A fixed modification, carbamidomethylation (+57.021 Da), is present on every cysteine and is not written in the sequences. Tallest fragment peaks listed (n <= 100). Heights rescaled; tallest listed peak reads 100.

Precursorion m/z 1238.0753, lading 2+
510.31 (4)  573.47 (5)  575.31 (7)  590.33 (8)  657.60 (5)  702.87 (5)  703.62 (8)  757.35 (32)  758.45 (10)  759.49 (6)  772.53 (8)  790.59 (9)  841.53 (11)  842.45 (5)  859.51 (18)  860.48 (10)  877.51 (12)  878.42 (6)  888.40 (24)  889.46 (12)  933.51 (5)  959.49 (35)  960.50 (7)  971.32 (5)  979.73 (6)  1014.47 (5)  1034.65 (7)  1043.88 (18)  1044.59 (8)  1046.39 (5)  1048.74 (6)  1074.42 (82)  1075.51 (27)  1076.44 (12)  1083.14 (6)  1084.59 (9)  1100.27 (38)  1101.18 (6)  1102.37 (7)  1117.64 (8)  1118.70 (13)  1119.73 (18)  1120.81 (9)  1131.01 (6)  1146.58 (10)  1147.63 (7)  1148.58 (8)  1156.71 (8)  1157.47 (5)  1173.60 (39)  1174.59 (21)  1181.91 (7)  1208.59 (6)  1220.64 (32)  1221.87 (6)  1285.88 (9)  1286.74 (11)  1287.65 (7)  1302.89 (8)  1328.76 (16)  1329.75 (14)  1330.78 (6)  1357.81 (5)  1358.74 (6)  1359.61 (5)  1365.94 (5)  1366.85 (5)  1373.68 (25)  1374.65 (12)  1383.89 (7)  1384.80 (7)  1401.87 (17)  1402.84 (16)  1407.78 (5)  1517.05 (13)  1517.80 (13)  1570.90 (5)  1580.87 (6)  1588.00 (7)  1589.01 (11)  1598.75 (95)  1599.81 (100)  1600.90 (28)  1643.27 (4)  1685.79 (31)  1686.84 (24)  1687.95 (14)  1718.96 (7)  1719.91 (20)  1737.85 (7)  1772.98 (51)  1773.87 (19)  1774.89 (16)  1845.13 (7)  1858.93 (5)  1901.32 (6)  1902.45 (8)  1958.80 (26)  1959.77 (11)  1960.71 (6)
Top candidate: IYIQGGASSPQSLVDAMCSYAEK
Posterior probability: 0.99
Close rivals: none
Elemental formula: C106H167N27O37S2
Share of listed intensity explained: 60%
Bonds covered: 14 of 22
Precursor neutral mass: 2474.136 Da
Residues whose order the peaks leave open: I1-Y2, I3-Q4, G6-A7, P10-Q11, C18-S19, Y20-K23
Interpreted peaks:
y4	510.31
b5	575.31
b7	703.62
y6	757.35
y6 isotope	758.45
b8-H2O	772.53
b8	790.59
b9-H2O	859.51
b9	877.51
b9 isotope	878.42
y7	888.40
y7 isotope	889.46
y8	959.49
y8 isotope	960.50
y19 2+	979.73
y9	1074.42
y9 isotope	1075.51
b11-H2O	1084.59
y21 2+	1100.27
y10	1173.60
y10 isotope	1174.59
y11	1286.74
y11 isotope	1287.65
y12	1373.68
y12 isotope	1374.65
b14-H2O	1383.89
b14-NH3	1384.80
b14	1401.87
b14 isotope	1402.84
b16-NH3	1570.90
y14-H2O	1580.87
b16	1588.00
y14	1598.75
y14 isotope	1599.81
y15	1685.79
y15 isotope	1686.84
b17	1718.96
y16	1772.98
y16 isotope	1773.87

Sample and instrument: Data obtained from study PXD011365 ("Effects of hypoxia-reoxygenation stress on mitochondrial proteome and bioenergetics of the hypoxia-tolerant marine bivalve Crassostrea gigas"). Biological source: Magallana gigas. Conditions of this sample: material: gill mitochondria; extract: phosphoprotein-enriched mitochondrial proteins. Digestion protease: trypsin. The method of fragmentation was CID. Fragment m/z values are accurate only to about 0.5.